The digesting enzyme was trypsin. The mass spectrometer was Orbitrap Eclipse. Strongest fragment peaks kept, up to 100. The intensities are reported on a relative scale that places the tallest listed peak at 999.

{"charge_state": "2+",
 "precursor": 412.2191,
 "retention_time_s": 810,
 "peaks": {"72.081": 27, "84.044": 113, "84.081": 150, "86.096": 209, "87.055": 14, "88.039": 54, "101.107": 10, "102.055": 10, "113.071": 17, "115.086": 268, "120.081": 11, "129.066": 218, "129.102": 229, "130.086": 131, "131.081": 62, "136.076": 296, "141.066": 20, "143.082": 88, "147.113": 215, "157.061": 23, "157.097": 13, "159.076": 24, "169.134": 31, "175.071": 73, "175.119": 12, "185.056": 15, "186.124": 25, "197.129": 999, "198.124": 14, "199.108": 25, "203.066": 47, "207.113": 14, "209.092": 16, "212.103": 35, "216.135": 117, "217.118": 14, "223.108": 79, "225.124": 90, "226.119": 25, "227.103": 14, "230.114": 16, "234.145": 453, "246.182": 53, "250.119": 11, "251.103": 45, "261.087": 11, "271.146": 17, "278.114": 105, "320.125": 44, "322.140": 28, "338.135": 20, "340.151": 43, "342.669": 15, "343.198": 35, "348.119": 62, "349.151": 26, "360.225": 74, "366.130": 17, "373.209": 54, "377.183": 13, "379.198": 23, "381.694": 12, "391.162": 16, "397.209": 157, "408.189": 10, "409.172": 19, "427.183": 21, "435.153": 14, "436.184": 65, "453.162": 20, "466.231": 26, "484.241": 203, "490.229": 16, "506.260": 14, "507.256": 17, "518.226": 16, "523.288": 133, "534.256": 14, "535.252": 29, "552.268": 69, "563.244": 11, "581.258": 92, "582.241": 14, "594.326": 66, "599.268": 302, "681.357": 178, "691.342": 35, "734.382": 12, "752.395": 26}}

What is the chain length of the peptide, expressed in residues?
The peptide has 8 residues.

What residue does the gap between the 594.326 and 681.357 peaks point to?
Peak-to-peak difference 87.031; matches serine (S), residue mass 87.032.

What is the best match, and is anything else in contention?
AASAYNVK
ID confidence: 99%

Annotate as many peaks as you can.
ion	m/z
immonium V	72.081
immonium K-NH3	84.081
immonium N	87.055
immonium K	101.107
a2	115.086
y1-H2O	129.102
y1-NH3	130.086
immonium Y	136.076
b2	143.082
y1	147.113
b3-H2O	212.103
b3	230.114
y2	246.182
int(SAY)	322.140
y3-NH3	343.198
int(AYN)	349.151
y3	360.225
int(YNV)	377.183
int(SAYN)	436.184
y4-NH3	506.260
y4	523.288
y5	594.326
y6	681.357
y7-H2O	734.382
y7	752.395

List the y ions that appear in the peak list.
y1, y2, y3, y4, y5, y6 and y7.

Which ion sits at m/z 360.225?
mz=360.225; ion=y3; description=the last 3 residues (NVK), charge 1+

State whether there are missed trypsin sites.
No.

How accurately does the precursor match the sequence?
theoretical_mz=412.2191; error=+0.1 ppm.